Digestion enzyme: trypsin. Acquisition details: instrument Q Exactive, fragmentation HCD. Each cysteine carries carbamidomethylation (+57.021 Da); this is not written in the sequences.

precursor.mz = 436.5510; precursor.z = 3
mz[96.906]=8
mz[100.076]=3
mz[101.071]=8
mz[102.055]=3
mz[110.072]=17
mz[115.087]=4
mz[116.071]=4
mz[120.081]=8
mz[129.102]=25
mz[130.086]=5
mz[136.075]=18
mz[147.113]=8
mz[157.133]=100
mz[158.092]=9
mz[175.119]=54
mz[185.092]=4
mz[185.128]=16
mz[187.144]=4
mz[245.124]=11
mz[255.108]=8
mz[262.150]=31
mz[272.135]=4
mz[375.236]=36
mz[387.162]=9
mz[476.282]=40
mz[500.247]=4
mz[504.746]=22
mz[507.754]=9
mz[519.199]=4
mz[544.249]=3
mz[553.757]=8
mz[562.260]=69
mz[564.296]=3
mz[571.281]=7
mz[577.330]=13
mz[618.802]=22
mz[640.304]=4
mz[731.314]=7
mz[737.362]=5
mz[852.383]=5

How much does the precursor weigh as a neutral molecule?
1306.631 Da, obtained as 3 × (m/z − 1.00728).

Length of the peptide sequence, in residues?
Residue count: 11.

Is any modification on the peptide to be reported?
None to report.

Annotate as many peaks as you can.
157.133 is a(2) | 158.092 is y(1)-NH3 | 175.119 is y(1) | 185.128 is b(2) | 245.124 is y(2)-NH3 | 262.150 is y(2) | 272.135 is internal-DR | 375.236 is y(3) | 387.162 is internal-DRD | 476.282 is y(4) | 500.247 is internal-LDRD | 504.746 is y(8)++ | 562.260 is y(9)++ | 571.281 is b(5) | 577.330 is y(5) | 618.802 is y(10)++ | 731.314 is b(6) | 737.362 is y(6) | 852.383 is y(7)

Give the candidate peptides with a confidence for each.
1) ALDRDCTTLSR, 0.99